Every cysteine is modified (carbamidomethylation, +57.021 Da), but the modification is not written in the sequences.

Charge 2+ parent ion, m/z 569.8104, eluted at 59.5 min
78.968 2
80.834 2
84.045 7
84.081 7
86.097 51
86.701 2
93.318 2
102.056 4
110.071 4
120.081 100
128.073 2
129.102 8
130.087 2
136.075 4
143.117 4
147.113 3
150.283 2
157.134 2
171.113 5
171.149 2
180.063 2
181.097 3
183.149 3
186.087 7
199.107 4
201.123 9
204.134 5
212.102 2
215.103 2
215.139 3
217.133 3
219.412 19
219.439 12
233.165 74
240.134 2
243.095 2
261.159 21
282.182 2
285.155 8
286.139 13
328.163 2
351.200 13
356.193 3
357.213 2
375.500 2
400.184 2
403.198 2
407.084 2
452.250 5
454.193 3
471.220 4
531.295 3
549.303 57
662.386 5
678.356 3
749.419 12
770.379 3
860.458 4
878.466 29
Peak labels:
147.113 y1 +K
204.134 y2 +G
351.200 y3 +F
452.250 y4 +T
549.303 y5 +P
662.386 y6 +L
749.419 y7 +S
878.466 y8 +E
261.159 b2 +FL
129.102 y1-18
130.087 y1-17
531.295 y5-18
860.458 y8-18
233.165 a2
171.113 internal PT-28
181.097 internal PT-18
199.107 internal PT
201.123 internal SL
403.198 internal PTFG
84.045 immonium E-18
84.081 immonium K-17
86.097 immonium L/I
102.056 immonium E
120.081 immonium F
Assignment: FLESLPTFGK (prob. 99%)
Modifications: none
Intensity explained: 76%
Cleavages seen: 8 of 9
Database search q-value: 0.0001
Precursor neutral mass: 1137.606 Da
Stretches of unproven order: F1-L2

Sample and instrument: This sample is of Drosophila melanogaster origin. Conditions of this sample: material: flight muscle. Peptides were produced with trypsin as the protease. Note that the data were acquired on Q Exactive HF with HCD fragmentation.